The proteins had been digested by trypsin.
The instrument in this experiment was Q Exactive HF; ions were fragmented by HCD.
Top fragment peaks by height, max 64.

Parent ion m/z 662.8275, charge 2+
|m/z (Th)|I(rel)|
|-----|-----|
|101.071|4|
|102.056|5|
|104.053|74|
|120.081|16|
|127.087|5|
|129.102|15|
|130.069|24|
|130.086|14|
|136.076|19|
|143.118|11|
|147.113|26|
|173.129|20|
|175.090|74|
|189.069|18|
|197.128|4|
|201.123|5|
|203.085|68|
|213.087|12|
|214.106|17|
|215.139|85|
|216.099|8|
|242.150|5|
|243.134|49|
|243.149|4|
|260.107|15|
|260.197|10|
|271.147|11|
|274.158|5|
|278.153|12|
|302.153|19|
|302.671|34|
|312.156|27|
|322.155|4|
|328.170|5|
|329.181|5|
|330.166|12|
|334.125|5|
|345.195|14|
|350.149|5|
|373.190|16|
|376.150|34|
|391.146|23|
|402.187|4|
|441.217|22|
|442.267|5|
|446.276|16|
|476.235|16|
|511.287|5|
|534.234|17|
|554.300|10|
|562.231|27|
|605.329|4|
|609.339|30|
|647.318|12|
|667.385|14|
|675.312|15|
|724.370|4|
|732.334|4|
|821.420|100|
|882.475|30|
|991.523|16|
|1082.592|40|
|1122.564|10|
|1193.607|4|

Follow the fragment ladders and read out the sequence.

The neutral mass of the precursor (m/z 662.8275, 2+) is 1323.640 Da.

y fragments, read from the C-terminus, starting with one water and one proton (19.018):
y1 147.113: +128.095 = K
y2 260.197: +113.084 = L/I
y3 446.276: +186.079 = W
y4 609.339: +163.063 = Y
y5 724.370: +115.031 = D
y6 821.420: +97.050 = P
y8 991.523: +170.103 = a gap (could be A + V, or G + L/I, in either order)
y9 1122.564: +131.041 = M
y10 1193.607: +71.043 = A
The gap from the last y ion to the whole peptide (MH+) is 131.04, which corresponds to M

Stepping through the b ions from the N-terminus, beginning from a proton (1.007):
b2 203.085: +202.078 = a gap (could be A + M, or C + V, or D + S, or T + T, in either order)
b3 334.125: +131.040 = M
b4 391.146: +57.021 = G

From b 391.146, y 821.420 and the neutral mass: 113.09 = L/I

The peptide comes out as MAMGIPDYWIK, calculated mass 1323.636 Da. The ladders do not distinguish L from I.

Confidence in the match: secure
Explained peaks: y1 147.11, y2 260.20, y3 446.28, y4 609.34, y5 724.37, y6 821.42, y8 991.52, y9 1122.56, y10 1193.61, b2 203.09, b3 334.13, b4 391.15, y1-H2O 129.10, y1-NH3 130.09, a2 175.09, AMG internal 260.11, MGI internal 302.15, AMGI internal 373.19, PDY internal 376.15, PDYW internal 562.23, PDYWI internal 675.31, imm(M) 104.05, imm(Y) 136.08